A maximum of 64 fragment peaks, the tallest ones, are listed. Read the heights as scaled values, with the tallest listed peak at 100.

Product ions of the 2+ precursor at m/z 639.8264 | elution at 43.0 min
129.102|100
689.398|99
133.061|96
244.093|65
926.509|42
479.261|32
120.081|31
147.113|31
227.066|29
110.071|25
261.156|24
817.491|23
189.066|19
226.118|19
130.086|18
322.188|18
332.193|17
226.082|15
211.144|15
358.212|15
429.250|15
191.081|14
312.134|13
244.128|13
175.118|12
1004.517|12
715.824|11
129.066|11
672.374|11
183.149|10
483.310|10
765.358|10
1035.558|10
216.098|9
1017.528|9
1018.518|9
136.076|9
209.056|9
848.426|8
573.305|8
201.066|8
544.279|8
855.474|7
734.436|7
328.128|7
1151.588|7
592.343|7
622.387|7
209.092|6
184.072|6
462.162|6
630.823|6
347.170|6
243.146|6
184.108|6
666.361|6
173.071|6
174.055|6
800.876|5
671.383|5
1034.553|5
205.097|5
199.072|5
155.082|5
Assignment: DQW(+31.99)KPIFANK (confidence 90%)
Modified residues: dioxidation on W3
Elemental formula: C59H87N15O17
Bond coverage: 8 of 9
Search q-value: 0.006
Order not fixed by the main ion series: D1-Q2
Marked peaks:
- 120.081: immonium F
- 129.102: y_1-H2O
- 130.086: y_1-NH3
- 147.113: y_1
- 183.149: internal-PI-CO
- 211.144: internal-PI
- 216.098: a_2
- 226.082: b_2-H2O
- 227.066: b_2-NH3
- 243.146: y_2-H2O
- 244.093: b_2
- 244.128: y_2-NH3
- 261.156: y_2
- 332.193: y_3
- 347.170: internal-W(+31.99)K
- 358.212: internal-PIF
- 429.250: internal-PIFA
- 462.162: b_3
- 479.261: y_4
- 592.343: y_5
- 630.823: precursor-H2O²⁺
- 672.374: y_6-NH3
- 689.398: y_6
- 817.491: y_7
- 1035.558: y_8

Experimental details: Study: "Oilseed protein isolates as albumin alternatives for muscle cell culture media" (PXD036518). Alkaline extraction (pH 12.5), acid precipitation (pH 4.5), resolubilization at pH 7.2, 3 kDa ultrafiltration; DTT/IAA, S-trap trypsin digestion; nanoLC C18 100-min gradient, Orbitrap Exploris 480 DDA. The sample: organism: Brassica napus; material: rapeseed protein isolate; extract: alkaline extraction, acid precipitation, soluble at pH 7.2, ultrafiltration 3 kDa. The digesting enzyme was trypsin. Measured on Orbitrap Exploris 480 (HCD).